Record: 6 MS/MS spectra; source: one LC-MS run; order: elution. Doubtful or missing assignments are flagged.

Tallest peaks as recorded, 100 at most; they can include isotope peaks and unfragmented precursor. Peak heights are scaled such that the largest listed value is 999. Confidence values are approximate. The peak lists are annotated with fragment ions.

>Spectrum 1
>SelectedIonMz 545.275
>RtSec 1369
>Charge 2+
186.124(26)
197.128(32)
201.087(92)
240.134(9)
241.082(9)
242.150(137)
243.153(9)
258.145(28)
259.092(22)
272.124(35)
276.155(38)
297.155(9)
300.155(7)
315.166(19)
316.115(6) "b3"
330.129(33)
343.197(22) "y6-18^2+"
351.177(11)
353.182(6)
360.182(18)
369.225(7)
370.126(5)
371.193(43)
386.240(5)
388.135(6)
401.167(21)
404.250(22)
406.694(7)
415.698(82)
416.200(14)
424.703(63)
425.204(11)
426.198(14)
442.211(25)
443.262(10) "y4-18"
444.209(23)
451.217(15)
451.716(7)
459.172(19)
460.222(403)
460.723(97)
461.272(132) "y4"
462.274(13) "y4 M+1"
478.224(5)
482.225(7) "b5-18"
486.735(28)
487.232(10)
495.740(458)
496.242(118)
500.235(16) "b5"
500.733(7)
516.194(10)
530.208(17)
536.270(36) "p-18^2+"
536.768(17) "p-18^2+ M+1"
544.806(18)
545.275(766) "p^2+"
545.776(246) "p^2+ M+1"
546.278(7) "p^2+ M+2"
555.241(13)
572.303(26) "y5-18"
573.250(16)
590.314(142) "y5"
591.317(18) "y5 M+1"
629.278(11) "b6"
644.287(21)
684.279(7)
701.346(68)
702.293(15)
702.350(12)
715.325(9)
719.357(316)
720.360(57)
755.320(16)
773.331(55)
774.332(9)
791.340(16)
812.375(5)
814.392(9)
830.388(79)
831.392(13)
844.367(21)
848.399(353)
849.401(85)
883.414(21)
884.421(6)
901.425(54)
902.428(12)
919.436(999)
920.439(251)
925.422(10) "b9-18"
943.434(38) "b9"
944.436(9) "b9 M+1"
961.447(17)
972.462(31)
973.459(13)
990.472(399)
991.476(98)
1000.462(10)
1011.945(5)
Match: DAEALEDKAK, probability 35%

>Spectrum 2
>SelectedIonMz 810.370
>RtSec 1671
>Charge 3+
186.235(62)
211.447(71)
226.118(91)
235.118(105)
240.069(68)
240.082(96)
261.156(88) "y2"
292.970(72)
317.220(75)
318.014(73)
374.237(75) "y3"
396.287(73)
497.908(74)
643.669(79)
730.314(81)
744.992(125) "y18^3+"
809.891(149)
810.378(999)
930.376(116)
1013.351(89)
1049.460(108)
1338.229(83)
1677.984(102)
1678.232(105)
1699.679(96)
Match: VPHHYDRPNDFSMSQEDLNK, probability 45%

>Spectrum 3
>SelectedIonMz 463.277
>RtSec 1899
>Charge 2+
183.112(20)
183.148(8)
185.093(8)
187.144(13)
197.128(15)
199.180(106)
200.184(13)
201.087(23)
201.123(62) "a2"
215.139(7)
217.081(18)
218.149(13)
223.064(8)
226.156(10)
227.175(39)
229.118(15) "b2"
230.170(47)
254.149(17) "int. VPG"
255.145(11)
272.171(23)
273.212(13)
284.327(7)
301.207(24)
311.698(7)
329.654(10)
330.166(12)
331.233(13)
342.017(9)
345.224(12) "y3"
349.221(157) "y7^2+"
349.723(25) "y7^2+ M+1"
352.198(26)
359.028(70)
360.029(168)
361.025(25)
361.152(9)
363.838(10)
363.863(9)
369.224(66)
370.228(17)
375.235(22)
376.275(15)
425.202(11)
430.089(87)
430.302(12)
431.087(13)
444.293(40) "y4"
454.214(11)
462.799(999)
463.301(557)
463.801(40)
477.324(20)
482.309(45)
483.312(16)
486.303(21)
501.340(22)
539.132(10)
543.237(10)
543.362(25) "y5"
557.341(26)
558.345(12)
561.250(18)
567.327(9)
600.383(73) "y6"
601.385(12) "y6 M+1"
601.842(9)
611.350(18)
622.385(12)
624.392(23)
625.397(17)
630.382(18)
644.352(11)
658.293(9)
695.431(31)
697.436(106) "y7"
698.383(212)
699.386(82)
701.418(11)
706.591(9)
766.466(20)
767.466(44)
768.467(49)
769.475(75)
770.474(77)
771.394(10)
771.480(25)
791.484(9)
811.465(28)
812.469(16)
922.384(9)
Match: EVPGVVAVR, probability 75%

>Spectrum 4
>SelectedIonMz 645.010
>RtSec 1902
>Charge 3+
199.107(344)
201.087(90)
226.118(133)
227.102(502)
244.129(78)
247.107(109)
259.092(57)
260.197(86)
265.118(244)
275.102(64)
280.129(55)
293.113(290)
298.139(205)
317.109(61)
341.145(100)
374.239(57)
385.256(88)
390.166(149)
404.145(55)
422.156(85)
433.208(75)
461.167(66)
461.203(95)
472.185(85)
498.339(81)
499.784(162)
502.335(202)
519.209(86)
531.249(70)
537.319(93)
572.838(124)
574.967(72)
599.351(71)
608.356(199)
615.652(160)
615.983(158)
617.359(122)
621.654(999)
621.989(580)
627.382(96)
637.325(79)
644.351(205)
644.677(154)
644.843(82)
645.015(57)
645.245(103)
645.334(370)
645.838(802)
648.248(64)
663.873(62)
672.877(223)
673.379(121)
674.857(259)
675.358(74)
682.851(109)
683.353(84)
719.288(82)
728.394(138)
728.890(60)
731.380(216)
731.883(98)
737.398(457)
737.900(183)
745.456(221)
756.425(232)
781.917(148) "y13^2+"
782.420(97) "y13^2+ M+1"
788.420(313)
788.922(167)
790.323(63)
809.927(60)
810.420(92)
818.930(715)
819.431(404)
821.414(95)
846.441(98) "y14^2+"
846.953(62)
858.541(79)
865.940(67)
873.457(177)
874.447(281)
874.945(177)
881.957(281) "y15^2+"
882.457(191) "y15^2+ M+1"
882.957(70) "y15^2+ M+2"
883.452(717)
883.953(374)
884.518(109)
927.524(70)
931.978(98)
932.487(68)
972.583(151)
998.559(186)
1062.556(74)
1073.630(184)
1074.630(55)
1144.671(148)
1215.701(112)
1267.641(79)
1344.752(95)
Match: AVAEFQNLQTRTQAEVK, probability 80%

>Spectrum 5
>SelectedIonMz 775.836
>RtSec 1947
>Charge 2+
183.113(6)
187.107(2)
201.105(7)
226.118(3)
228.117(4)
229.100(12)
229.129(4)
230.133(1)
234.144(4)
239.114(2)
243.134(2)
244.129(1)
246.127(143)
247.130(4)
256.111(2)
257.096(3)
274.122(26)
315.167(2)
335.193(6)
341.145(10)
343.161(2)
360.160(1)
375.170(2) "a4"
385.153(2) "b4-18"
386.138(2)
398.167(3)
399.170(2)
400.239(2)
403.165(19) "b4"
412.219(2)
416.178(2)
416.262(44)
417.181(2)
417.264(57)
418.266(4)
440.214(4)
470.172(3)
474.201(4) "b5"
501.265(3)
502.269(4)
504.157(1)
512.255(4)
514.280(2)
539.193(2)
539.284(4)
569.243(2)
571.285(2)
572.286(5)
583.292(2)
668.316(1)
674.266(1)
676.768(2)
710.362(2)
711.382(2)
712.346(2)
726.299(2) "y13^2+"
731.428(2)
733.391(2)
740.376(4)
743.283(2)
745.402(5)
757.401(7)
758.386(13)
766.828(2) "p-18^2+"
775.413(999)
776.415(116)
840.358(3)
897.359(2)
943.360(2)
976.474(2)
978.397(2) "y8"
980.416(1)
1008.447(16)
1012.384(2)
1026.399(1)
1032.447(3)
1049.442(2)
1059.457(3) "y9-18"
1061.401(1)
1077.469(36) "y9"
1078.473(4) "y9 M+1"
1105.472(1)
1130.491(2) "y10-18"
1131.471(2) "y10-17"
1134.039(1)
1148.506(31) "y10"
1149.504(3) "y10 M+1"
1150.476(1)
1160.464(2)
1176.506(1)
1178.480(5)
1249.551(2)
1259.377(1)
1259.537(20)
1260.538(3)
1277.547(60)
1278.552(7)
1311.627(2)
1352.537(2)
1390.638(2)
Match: VMGDAVSDDELEDR, probability 60%

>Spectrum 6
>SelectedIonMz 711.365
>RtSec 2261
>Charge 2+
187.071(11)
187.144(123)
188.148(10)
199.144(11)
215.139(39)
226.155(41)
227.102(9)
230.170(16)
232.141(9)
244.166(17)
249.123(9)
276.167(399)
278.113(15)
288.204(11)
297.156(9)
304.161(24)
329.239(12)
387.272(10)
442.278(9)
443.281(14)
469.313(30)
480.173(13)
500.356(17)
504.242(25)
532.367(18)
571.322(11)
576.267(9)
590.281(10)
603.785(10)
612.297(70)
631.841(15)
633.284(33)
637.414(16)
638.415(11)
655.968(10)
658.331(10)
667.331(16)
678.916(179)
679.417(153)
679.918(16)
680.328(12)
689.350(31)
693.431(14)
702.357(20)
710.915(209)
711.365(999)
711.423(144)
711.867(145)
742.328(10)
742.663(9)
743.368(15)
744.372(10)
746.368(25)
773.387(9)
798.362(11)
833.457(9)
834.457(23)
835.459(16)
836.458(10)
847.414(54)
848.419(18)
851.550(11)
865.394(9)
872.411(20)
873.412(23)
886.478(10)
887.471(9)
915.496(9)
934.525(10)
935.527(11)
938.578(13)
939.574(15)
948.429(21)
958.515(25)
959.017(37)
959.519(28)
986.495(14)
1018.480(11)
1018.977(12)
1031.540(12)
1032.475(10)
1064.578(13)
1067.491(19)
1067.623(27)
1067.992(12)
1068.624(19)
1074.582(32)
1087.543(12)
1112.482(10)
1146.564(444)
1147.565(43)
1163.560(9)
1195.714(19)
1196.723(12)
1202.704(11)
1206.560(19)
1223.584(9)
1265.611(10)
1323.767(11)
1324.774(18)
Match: not identified

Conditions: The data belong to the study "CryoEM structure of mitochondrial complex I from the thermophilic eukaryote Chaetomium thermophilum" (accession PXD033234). Organism(s): Thermochaetoides thermophila. Mitochondrial complex I was purified from the thermophilic fungus Chaetomium thermophilum for a cryo-EM structure study. A single proteomic run checks the protein composition of the purified complex. Sample conditions: material: purified mitochondrial complex I. Proteins were digested with trypsin. The instrument was Orbitrap Fusion Lumos, and the fragmentation method was HCD.